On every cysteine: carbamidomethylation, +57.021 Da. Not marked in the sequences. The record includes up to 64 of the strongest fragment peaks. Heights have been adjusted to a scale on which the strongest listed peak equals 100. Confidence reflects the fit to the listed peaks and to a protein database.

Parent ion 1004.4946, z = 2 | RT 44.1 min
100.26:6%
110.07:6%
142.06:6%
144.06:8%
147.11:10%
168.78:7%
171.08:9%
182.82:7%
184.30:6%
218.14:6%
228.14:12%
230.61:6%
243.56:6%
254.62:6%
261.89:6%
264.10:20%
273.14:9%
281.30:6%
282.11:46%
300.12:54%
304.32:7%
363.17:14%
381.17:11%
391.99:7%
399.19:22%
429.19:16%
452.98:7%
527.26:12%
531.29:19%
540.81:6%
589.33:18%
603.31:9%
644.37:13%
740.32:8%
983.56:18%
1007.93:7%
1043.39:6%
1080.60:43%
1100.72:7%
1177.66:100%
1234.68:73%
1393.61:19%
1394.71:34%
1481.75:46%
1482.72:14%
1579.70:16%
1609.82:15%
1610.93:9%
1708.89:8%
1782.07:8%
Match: [Acetyl]-EQVQSCGPPPELLNGNVK
Assignment confidence: 99%
Mods: acetylation on the N-terminus | Calculated monoisotopic mass: 2006.9731 Da | Precursor error: +0.7 ppm | Backbone bonds with an ion: 11 of 17 | Taxon: Homo sapiens
Fragment ions:
147.11 → y1
531.29 → y5
644.37 → y6
983.56 → y9
1080.60 → y10
540.81 → y10(2+)
1177.66 → y11
589.33 → y11(2+)
1234.68 → y12
1394.71 → y13
1481.75 → y14
1609.82 → y15
1708.89 → y16
300.12 → b2
399.19 → b3
282.11 → b2-H2O
381.17 → b3-H2O
144.06 → a1

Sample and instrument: Sampled organism(s): Homo sapiens. Enzyme used for proteolysis: trypsin. Fragmentation type: HCD.